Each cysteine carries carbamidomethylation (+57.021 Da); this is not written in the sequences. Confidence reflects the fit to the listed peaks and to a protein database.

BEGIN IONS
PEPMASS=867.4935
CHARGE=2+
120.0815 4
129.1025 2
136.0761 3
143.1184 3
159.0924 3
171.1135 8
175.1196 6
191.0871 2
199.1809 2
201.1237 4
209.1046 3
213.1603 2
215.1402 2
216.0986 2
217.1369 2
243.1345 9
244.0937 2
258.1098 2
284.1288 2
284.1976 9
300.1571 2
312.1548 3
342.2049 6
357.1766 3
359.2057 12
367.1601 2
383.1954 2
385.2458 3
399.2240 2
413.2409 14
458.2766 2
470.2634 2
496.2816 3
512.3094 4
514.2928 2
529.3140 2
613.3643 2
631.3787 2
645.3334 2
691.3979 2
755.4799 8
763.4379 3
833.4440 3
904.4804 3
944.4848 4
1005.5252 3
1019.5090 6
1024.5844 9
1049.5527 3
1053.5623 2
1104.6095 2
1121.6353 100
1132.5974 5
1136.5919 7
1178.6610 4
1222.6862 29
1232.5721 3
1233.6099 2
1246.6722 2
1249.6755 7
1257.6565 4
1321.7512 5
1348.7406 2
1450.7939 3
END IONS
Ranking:
1. AVIEVTPPGDILAVPSR (prob. 0.99)
Mods: none
Mass error: +0.1 ppm
Intensity explained: 69%
Bonds covered: 11 of 16
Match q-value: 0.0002
Measured neutral mass: 1732.972 Da
Order taken from the database: A1-V2, P8-D10, P15-S16
Assignments: 1121.64 [y11]; 1222.69 [y12]; 413.24 [b4]; 359.21 [y3]; 1024.58 [y10]; 284.20 [b3]; 243.13 [internal IE]; 171.11 [b2]; 755.48 [y7]; 175.12 [y1]; 342.20 [internal VIE]; 1321.75 [y13]; 512.31 [b5]; 201.12 [internal VT]; 385.25 [a4]; 1450.79 [y14]; 143.12 [a2]; 496.28 [internal PGDIL]; 213.16 [internal VI]; 215.14 [internal IE-CO]; 529.31 [y5]; 458.28 [y4]; 1104.61 [y11-NH3]; 399.22 [internal GDIL]; 367.16 [internal PPGD]; 383.20 [internal PGDI]

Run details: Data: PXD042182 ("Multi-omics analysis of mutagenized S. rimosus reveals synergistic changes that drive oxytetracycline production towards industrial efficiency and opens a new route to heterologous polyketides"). Sample: Streptomyces rimosus subsp. rimosus. Experimental condition: material: cells. The digesting enzyme was trypsin. The instrument used was Q Exactive HF. Fragments with a clear isotope pattern were recalculated as singly charged ions.